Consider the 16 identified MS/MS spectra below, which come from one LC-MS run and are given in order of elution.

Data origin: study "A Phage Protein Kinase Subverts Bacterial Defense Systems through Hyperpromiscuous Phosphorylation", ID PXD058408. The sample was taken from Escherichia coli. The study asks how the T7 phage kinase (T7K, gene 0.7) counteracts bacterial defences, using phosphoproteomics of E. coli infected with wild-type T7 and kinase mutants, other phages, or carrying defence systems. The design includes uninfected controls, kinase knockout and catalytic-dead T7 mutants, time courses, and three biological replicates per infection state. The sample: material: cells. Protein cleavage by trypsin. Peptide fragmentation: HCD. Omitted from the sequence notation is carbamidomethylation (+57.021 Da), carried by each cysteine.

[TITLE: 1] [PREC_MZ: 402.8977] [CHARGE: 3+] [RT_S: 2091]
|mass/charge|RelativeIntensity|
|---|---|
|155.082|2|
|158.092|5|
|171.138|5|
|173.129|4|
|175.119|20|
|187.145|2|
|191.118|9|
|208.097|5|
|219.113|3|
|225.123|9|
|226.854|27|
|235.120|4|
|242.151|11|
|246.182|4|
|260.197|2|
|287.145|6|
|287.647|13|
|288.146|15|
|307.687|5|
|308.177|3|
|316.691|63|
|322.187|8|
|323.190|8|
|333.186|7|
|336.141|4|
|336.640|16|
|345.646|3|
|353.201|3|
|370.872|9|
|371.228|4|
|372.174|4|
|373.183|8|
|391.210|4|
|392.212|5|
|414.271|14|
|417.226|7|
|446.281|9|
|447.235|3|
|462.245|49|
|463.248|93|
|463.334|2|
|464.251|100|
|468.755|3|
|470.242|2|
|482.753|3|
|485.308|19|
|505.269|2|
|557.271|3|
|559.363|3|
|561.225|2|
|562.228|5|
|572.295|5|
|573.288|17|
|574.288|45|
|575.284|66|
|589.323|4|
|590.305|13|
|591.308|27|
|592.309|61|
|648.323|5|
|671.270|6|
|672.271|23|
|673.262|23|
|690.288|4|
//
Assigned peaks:
175.119	y1 +R
333.186	y3 +SA
446.281	y4 +L
559.363	y5 +L
648.323	b6
158.092	y1-NH3
482.753	y9-NH3^2
Interpretation: KPHPGMLLSAR 90%
Chemical formula: C53H91N17O13S
Bond coverage: 4 of 10
Protein: D-glycero-beta-D-manno-heptose-1,7-bisphosphate 7-phosphatase (gmhB, P63229)
Organism: Escherichia coli

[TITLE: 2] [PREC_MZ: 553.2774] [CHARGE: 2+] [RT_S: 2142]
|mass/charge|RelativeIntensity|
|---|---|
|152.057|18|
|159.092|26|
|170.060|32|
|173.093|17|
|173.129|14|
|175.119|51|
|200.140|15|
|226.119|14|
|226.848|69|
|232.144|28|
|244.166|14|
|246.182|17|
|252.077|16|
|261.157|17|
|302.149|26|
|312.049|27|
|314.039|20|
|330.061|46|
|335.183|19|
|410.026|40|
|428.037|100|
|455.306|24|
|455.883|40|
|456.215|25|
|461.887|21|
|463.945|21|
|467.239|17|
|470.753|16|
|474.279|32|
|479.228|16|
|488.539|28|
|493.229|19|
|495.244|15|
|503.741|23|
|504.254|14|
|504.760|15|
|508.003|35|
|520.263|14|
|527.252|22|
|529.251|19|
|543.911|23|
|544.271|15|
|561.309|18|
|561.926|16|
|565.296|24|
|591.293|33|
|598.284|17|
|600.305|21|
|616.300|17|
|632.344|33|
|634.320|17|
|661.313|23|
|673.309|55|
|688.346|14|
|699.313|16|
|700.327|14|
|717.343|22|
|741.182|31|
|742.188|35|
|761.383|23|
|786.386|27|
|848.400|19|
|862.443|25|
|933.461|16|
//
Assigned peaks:
261.157	y3 +GGK
479.228	y5 +SM
673.309	y7 +GH
786.386	y8 +I
933.461	y9 +F
467.239	y9^2
173.093	b2 +AT
598.284	y6-H2O
302.149	b3-H2O
544.271	precursor-H2O^2
Interpretation: ATFIGHSMGGK 90%
Chemical formula: C48H76N14O14S
Bond coverage: 5 of 10
Protein: Esterase YbfF (ybfF, P75736)
Organism: Escherichia coli

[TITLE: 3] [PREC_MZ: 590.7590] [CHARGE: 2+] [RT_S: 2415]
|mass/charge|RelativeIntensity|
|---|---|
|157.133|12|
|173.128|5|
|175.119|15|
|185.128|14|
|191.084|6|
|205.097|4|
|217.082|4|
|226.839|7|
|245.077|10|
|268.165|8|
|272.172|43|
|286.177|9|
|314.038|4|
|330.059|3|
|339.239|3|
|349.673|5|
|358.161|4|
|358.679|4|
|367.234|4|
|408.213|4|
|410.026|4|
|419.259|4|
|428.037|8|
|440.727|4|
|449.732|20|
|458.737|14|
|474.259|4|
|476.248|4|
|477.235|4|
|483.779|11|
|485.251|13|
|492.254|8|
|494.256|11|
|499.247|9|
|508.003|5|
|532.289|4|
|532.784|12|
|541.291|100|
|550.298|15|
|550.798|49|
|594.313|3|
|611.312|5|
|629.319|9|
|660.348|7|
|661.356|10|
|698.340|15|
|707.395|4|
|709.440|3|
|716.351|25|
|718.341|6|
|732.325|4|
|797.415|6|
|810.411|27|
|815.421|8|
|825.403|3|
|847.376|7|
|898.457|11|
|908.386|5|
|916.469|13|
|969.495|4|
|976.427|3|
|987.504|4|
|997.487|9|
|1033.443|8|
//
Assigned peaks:
175.119	y1 +R
718.341	y6
847.376	y7 +E
976.427	y8 +E
1033.443	y9 +G
205.097	b2 +FG
Interpretation: FGEEEDDIAR 90%
Chemical formula: C49H73N13O21
Bond coverage: 5 of 9
Protein: PTS system mannitol-specific EIICBA component (mtlA, P00550)
Organism: Escherichia coli

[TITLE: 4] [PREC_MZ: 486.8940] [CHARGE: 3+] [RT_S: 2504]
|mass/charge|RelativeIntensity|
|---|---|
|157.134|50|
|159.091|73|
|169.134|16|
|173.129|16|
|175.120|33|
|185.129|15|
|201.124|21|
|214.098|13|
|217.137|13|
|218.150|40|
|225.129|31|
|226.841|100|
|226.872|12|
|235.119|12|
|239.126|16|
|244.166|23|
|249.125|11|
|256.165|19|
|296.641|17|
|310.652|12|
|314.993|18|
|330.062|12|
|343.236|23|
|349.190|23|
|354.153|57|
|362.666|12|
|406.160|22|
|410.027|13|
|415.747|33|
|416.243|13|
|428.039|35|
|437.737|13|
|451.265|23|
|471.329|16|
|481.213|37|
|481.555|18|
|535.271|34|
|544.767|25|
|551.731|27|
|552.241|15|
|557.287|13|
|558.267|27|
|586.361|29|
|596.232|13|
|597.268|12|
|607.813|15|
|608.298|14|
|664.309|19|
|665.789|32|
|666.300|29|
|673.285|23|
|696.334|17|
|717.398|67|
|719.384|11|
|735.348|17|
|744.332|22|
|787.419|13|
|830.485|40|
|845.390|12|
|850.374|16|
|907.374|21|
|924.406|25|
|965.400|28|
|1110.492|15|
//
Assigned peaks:
218.150	y2 +AK
349.190	y3 +M
535.271	y4 +W
664.309	y5 +E
735.348	y6 +A
850.374	y7 +D
965.400	y8 +D
551.731	y9^2 +H
665.789	y11^2 +DL
362.666	b6^2
924.406	b8 +AE
1110.492	b9 +W
201.124	y2-NH3
239.126	b4-NH3^2
296.641	b5-NH3^2
354.153	b6-NH3^2
907.374	b8-NH3
481.213	precursor-NH3^3
159.091	imm. W
Interpretation: KDLHDDAEWMAK 99%
Chemical formula: C63H95N17O21S
Bond coverage: 9 of 11

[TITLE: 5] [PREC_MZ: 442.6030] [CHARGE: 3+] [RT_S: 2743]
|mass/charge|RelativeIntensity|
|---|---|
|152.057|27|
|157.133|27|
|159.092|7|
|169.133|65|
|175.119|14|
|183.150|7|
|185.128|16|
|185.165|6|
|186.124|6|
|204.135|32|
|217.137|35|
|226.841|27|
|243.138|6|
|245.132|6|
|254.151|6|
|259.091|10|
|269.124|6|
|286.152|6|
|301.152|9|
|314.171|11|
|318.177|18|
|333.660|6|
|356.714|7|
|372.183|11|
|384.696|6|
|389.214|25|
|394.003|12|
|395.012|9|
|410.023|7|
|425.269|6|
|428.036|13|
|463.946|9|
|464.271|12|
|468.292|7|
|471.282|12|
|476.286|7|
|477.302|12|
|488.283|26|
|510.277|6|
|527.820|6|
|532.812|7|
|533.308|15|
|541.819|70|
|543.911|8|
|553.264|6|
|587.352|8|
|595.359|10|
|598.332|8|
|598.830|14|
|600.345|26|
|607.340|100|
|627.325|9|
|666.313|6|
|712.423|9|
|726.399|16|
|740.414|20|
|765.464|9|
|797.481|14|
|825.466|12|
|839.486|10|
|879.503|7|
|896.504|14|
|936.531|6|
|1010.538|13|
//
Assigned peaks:
175.119	y1 +R
600.345	y5
471.282	y8^2 +VNK
527.820	y9^2 +I
476.286	b9^2
825.466	y7-NH3
254.151	b3-H2O
Interpretation: GTLIVNKPQSLR 90%
Chemical formula: C58H104N18O17
Bond coverage: 5 of 11
Protein: Glutathione synthetase (gshB, P58578)
Organism: Escherichia coli

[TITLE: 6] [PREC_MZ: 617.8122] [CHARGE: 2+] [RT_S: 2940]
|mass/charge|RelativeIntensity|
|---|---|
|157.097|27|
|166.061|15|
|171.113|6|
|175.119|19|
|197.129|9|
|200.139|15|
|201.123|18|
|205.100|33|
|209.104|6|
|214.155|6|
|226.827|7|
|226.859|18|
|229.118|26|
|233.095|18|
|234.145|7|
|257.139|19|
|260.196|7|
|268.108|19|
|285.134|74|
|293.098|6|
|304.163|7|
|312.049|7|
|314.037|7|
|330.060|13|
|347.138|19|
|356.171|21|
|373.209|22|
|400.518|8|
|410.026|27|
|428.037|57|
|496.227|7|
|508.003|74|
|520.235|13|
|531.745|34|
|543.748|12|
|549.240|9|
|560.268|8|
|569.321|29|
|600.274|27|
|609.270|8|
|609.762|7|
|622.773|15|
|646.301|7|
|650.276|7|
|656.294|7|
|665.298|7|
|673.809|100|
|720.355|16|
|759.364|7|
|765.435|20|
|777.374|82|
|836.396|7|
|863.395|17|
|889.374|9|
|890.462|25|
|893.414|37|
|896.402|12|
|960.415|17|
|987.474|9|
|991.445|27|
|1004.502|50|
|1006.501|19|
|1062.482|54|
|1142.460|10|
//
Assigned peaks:
175.119	y1 +R
836.396	y7
893.414	y8 +G
1006.501	y9 +I
229.118	b2 +VE
201.123	a2
Interpretation: VEIGACTTIDR 90%
Chemical formula: C50H87N15O19S
Bond coverage: 4 of 10
Protein: UDP-3-O-(3-hydroxymyristoyl)glucosamine N-acyltransferase (lpxD, P65323)
Organism: Escherichia coli
Further peaks fit a co-eluting peptide: TMNLGTVSEER, charge 2, m/z 618.80; its peaks: b2 233.095, y2 304.163, b3 347.138, y4 520.235, y6 720.355, y7 777.374, y8 890.462, y9 1004.502, b10 1062.482

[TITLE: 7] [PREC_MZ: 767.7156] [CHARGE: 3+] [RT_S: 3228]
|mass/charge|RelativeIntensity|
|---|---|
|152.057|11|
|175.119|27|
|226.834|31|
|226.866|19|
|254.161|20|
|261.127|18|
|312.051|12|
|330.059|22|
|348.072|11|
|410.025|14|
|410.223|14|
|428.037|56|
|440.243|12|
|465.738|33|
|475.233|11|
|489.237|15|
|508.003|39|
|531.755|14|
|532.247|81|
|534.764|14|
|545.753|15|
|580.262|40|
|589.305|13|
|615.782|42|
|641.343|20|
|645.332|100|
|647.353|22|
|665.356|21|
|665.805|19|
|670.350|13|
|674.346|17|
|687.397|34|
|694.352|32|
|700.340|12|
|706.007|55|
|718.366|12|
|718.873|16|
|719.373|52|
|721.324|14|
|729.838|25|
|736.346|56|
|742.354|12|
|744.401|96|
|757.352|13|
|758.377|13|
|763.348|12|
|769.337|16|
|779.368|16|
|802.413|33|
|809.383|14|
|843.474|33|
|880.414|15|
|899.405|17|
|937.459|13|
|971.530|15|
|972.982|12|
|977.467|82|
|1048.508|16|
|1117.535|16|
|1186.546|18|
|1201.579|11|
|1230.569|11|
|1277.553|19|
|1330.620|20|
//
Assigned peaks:
175.119	y1 +R
475.233	y4 +GNE
532.247	y5 +G
645.332	y6 +I
744.401	y7 +V
843.474	y8 +V
971.530	y9 +Q
937.459	y17^2
972.982	y18^2 +A
641.343	b6
1201.579	b11
1330.620	b12 +E
665.805	b12^2
729.838	b13^2 +Q
779.368	b14^2 +V
721.324	b13-NH3^2
Interpretation: LDQAGRPYNEGEQVVIGGNER 99%
Chemical formula: C96H153N31O35
Bond coverage: 11 of 20
Protein: Thymidine kinase (tdk, P0A3L9)
Organism: Escherichia coli

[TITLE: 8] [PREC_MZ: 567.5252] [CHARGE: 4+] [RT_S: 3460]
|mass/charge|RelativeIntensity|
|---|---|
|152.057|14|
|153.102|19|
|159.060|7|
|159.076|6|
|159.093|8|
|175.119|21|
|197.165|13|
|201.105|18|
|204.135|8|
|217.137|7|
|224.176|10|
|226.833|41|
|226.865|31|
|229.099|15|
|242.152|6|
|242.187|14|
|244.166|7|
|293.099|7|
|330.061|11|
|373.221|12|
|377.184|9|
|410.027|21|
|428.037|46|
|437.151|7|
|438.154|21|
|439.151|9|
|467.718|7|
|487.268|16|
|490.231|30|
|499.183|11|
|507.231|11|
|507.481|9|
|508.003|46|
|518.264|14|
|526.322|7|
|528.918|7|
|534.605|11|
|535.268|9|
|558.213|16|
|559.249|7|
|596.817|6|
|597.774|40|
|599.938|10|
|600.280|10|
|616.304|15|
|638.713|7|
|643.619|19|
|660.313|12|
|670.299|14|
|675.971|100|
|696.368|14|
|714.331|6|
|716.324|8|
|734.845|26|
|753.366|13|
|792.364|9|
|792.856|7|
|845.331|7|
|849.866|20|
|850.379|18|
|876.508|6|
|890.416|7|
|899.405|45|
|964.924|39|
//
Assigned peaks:
175.119	y1 +R
373.221	y3 +PT
487.268	y4 +N
616.304	y5 +E
753.366	y6 +H
377.184	y6^2
734.845	y12^2
490.231	y12^3
792.364	y13^2 +D
849.866	y14^2 +D
899.405	y15^2 +V
599.938	y15^3
964.924	y16^2 +M
643.619	y16^3
675.971	y17^3 +P
507.231	y17^4
242.187	b2 +KL
850.379	y7-H2O
224.176	b2-H2O
201.105	internal PM-CO
229.099	internal PM
507.481	y17^4 M+1
Interpretation: KLPMVDDLRDESDHENPTR 99%
Chemical formula: C93H151N29O35S
Bond coverage: 11 of 18
Protein: DNA topoisomerase 4 subunit A (parC, P0AFI3)
Organism: Escherichia coli

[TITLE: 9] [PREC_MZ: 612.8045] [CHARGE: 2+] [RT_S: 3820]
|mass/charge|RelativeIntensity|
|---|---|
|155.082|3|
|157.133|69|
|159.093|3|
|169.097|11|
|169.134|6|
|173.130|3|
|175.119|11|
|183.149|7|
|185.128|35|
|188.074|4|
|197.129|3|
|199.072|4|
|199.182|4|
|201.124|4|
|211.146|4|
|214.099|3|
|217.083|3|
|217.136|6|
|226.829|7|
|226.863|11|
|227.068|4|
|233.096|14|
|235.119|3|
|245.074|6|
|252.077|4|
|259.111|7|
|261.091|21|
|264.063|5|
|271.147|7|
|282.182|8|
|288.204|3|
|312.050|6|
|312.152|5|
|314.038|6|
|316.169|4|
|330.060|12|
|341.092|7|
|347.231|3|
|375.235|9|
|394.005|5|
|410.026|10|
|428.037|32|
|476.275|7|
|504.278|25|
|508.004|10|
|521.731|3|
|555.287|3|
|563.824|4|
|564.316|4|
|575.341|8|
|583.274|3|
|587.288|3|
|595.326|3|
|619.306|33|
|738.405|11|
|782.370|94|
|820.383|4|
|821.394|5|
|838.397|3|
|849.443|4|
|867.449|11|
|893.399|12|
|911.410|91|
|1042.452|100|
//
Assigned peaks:
347.231	y3 +SIK
476.275	y4 +E
575.341	y5 +V
738.405	y6 +Y
867.449	y7 +E
245.074	b2 +ED
849.443	y7-H2O
227.068	b2-H2O
217.083	a2
Interpretation: EDIEYVESIK 90%
Chemical formula: C54H85N11O21
Bond coverage: 6 of 9
Protein: Glutamine--tRNA ligase (glnS, P00962)
Organism: Escherichia coli
Further peaks fit a co-eluting peptide: ALMEYDESLR, charge 2, m/z 613.79; its peaks: y1 175.119, b2 185.128, y2 288.204, b3 316.169, y3 375.235, y4 504.278, y5 619.306, y6 782.370, y7 911.410, y8 1042.452

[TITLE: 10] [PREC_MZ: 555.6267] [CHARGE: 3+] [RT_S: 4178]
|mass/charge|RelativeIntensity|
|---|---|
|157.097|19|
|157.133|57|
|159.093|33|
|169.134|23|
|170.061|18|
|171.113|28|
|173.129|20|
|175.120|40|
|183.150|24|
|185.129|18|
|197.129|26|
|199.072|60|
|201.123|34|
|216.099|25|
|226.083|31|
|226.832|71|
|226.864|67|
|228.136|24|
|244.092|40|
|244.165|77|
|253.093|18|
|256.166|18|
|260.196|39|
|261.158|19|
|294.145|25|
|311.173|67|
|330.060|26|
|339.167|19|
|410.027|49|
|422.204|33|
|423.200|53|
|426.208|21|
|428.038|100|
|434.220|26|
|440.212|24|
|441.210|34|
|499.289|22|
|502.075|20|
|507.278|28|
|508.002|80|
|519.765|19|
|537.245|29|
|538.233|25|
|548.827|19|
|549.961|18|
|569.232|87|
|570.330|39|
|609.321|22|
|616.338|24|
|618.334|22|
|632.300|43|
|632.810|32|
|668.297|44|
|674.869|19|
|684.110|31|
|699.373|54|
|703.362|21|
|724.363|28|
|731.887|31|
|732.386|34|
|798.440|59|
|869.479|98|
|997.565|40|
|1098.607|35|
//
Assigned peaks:
260.196	y2 +LK
570.330	y4 +YF
699.373	y5 +E
798.440	y6 +V
869.479	y7 +A
997.565	y8 +K
499.289	y8^2
548.827	y9^2 +V
674.869	y11^2 +HD
731.887	y12^2 +N
569.232	b5
668.297	b6 +V
434.220	b8^2 +KA
732.386	y12^2 M+1
Interpretation: TTNHDVKAVEYFLK 99%
Chemical formula: C76H117N19O23
Bond coverage: 9 of 13
Protein: Adenylosuccinate lyase (purB, P0AB89)
Organism: Escherichia coli

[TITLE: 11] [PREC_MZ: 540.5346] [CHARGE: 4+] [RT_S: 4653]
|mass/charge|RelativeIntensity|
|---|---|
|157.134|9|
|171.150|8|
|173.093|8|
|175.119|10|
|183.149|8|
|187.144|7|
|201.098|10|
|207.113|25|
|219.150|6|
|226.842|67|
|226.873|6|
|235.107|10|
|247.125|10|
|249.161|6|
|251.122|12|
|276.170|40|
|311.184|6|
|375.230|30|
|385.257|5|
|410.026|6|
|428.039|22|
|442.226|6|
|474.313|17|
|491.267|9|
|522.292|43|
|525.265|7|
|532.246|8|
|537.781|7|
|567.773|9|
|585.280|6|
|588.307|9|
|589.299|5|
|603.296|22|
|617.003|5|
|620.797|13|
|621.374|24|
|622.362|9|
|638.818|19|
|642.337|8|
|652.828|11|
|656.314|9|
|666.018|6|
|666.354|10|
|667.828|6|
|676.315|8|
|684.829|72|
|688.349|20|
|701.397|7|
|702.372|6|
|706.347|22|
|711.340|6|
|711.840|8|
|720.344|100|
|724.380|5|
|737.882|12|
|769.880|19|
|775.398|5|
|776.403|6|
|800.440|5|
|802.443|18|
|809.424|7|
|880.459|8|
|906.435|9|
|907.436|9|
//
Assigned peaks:
247.125	y2 +VE
522.292	y4 +FK
311.184	y5^2 +V
800.440	y16^2
642.337	y19^3 +MGH
666.018	y20^3 +A
235.107	b2 +YA
585.280	b11^2
620.797	b12^2 +A
656.314	b13^2 +A
684.829	b14^2 +G
720.344	b15^2 +A
769.880	b16^2 +V
676.315	b14-NH3^2
711.340	b15-H2O^2
711.840	b15-NH3^2
207.113	a2
276.170	internal FK
666.354	y20^3 M+1
Interpretation: YAMGHGGLRPEAAGAVVFKVE 99%
Chemical formula: C97H151N27O27S
Bond coverage: 11 of 20

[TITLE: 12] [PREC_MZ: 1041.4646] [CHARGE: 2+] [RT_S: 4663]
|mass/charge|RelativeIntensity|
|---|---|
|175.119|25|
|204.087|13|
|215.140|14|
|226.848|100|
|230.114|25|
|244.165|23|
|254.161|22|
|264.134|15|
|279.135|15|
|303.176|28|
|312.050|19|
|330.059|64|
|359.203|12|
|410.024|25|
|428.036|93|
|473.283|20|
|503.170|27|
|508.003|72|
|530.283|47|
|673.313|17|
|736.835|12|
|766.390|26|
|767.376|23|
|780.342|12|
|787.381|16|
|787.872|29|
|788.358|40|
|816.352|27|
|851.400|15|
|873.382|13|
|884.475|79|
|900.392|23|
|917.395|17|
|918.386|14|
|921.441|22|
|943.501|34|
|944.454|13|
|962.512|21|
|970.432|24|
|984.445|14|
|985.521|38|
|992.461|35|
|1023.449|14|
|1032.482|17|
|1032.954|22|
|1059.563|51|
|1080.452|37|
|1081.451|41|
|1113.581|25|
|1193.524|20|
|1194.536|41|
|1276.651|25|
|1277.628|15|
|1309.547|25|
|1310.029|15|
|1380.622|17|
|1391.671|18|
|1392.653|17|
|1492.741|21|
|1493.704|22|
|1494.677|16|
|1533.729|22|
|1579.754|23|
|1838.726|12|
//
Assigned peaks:
175.119	y1 +R
303.176	y3 +GA
473.283	y5 +AV
884.475	y8 +PWQ
985.521	y9 +T
1113.581	y10 +Q
1276.651	y11 +Y
1391.671	y12 +D
1579.754	y14 +ST
503.170	b5
1032.954	precursor-NH3^2
Interpretation: DSDNASTDYQTPWQAVGAR 99%
Chemical formula: C87H128N26O34
Bond coverage: 9 of 18

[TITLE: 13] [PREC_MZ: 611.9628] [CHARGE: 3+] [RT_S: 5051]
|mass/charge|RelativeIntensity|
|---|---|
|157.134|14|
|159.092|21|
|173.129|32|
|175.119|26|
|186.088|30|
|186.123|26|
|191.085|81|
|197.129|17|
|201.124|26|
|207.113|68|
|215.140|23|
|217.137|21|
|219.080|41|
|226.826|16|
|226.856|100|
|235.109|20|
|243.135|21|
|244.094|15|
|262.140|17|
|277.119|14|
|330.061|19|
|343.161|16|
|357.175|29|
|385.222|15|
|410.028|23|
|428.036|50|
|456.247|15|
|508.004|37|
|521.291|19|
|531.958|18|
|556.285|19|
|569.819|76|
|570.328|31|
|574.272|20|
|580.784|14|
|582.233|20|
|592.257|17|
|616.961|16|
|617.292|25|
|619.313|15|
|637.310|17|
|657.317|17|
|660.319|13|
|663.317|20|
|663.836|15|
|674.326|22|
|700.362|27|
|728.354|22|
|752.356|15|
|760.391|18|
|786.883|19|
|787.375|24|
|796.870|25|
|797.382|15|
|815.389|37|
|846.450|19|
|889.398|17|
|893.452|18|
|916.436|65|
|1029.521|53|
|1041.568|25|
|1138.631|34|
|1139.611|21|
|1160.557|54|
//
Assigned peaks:
385.222	y3 +THK
700.362	y6 +SVE
815.389	y7 +D
916.436	y8 +T
1029.521	y9 +L
1160.557	y10 +M
580.784	y10^2
219.080	b2 +SM
797.382	y7-H2O
191.085	a2
343.161	internal ENV
357.175	internal LEN
456.247	internal LENV
Interpretation: SMLENVMLTDSVETHK 90%
Chemical formula: C76H128N20O28S2
Bond coverage: 7 of 15
Protein: Carboxy-S-adenosyl-L-methionine synthase (cmoA, Q8XCH6)
Organism: Escherichia coli

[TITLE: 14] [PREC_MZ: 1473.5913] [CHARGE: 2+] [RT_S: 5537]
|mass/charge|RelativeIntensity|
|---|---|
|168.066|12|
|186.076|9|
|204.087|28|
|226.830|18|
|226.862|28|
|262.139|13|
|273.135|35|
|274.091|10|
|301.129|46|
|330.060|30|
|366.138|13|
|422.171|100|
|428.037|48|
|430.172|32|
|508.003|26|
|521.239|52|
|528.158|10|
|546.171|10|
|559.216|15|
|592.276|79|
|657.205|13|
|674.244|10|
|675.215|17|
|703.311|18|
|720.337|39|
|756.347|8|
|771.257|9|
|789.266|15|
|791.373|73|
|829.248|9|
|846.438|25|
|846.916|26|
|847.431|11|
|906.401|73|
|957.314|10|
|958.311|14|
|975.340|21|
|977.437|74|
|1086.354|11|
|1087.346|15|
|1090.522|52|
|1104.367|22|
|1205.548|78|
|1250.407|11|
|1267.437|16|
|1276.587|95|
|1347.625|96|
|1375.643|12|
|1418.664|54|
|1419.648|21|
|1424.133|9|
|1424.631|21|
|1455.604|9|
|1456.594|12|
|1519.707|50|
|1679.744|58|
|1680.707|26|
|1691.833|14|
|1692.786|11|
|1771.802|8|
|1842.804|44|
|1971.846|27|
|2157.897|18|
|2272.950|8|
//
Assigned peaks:
262.139	y2 +DK
422.171	y3 +C
521.239	y4 +V
592.276	y5 +A
720.337	y6 +Q
791.373	y7 +A
906.401	y8 +D
977.437	y9 +A
1090.522	y10 +L
1205.548	y11 +D
1276.587	y12 +A
1347.625	y13 +A
1418.664	y14 +A
1519.707	y15 +T
1679.744	y16 +C
1842.804	y17 +Y
1971.846	y18 +E
2157.897	y20 +GE
2272.950	y21 +D
301.129	b2 +NW
430.172	b3 +E
559.216	b4 +E
674.244	b5 +D
789.266	b6 +D
975.340	b8 +GE
1104.367	b9 +E
1267.437	b10 +Y
703.311	y6-NH3
771.257	b6-H2O
958.311	b8-NH3
1087.346	b9-NH3
1250.407	b10-NH3
273.135	a2
Interpretation: NWEEDDGEEYCTAAADLADAQAVCDK 99%
Chemical formula: C120H176N32O51S2
Bond coverage: 22 of 25
Protein: tRNA-specific 2-thiouridylase MnmA (mnmA, Q8X735)
Organism: Escherichia coli

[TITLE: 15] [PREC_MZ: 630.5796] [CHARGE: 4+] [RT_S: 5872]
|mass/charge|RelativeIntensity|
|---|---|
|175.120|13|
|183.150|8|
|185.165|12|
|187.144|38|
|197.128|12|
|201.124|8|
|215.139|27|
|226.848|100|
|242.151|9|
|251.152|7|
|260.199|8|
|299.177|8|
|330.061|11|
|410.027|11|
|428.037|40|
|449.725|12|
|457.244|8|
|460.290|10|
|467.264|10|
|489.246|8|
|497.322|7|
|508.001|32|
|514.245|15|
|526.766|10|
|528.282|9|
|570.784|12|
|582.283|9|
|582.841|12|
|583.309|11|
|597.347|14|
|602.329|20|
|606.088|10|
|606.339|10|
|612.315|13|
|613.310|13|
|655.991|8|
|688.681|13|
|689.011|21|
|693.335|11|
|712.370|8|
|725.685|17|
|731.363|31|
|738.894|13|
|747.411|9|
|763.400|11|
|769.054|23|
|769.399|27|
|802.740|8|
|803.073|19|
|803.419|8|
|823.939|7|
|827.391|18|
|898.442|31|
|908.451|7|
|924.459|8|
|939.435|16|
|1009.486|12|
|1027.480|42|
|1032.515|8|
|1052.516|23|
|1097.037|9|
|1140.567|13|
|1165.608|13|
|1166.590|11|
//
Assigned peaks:
175.120	y1 +R
460.290	y4 +TIA
597.347	y5 +H
299.177	y5^2
712.370	y6 +D
827.391	y7 +D
898.442	y8 +A
449.725	y8^2
1027.480	y9 +E
514.245	y9^2
1140.567	y10 +L
570.784	y10^2
1032.515	y18^2
688.681	y18^3
731.363	y19^3 +Q
769.054	y20^3 +I
802.740	y21^3 +T
215.139	b2 +LT
1009.486	y9-H2O
197.128	b2-H2O
187.144	a2
497.322	internal IQVR
689.011	y18^3 M+1
803.073	y21^3 M+1
Interpretation: LTIQVRPPMDDLLEADDHTIAR 99%
Chemical formula: C108H179N31O36S
Bond coverage: 12 of 21
Protein: Lipid A biosynthesis myristoyltransferase (lpxM, P24205)
Organism: Escherichia coli

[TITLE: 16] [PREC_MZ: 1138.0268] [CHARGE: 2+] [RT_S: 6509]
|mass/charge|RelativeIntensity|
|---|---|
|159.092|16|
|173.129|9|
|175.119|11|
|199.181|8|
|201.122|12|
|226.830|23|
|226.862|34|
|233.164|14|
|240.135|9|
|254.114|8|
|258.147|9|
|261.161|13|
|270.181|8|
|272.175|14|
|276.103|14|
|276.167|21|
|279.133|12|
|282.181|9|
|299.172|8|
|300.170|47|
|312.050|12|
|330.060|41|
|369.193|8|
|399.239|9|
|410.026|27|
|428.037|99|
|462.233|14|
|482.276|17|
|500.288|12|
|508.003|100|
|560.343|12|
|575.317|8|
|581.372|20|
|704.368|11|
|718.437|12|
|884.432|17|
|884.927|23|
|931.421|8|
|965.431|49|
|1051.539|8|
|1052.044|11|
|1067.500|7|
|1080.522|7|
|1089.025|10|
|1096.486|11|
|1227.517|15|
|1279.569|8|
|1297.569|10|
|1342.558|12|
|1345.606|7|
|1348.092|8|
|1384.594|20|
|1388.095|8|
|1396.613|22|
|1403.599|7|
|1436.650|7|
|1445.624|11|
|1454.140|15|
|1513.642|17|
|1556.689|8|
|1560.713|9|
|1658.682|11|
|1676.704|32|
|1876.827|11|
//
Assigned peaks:
462.233	y3 +WEK
575.317	y4 +I
704.368	y5 +E
1067.500	y8 +EAY
1297.569	y10 +DD
1384.594	y11 +S
1513.642	y12 +E
1676.704	y13 +Y
1876.827	y15 +TV
300.170	b2 +LW
399.239	b3 +V
500.288	b4 +T
258.147	y2-H2O
1279.569	y10-H2O
1658.682	y13-H2O
482.276	b4-H2O
272.175	a2
159.092	imm. W
Interpretation: LWVTVYESDDEAYEIWEK 99%
Chemical formula: C106H147N21O35
Bond coverage: 11 of 17
Protein: Alanine--tRNA ligase (alaS, Q8X3W8)
Organism: Escherichia coli